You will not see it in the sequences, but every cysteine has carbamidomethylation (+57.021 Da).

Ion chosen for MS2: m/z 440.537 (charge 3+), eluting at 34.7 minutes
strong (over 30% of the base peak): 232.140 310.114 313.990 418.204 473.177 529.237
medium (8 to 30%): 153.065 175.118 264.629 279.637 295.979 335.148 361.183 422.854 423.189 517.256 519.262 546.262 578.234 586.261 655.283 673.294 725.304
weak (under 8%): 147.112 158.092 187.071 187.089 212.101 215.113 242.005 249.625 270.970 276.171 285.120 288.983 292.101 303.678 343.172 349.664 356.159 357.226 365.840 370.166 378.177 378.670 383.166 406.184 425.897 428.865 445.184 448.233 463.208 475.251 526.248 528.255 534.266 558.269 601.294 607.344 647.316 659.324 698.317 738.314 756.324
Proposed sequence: DGHYISTQGEGR
Reliability: secure, 99%
Modified residues: none; Elemental formula: C54H82N18O21; Calculated monoisotopic mass: 1318.5902 Da; Intensity explained: 57%; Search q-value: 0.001; Neutral mass: 1318.589 Da; Specificity: one end was not made by the enzyme; Residues the ladder does not order: D1-H3
Annotation: 158.092 -> y1-NH3; 175.118 -> y1; 187.071 -> int(GE); 215.113 -> y2-NH3; 232.140 -> y2; 264.629 -> y5-H2O++; 292.101 -> b3-H2O; 310.114 -> b3; 343.172 -> y3-H2O; 361.183 -> y3; 378.670 -> b7-H2O++; 418.204 -> y4; 445.184 -> a4; 473.177 -> b4; 528.255 -> y5-H2O; 529.237 -> y5-NH3; 546.262 -> y5; 558.269 -> a5; 586.261 -> b5; 647.316 -> y6; 655.283 -> b6-H2O; 673.294 -> b6; 756.324 -> b7-H2O

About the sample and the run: Sampled organism(s): Arabidopsis thaliana. Enzyme: trypsin.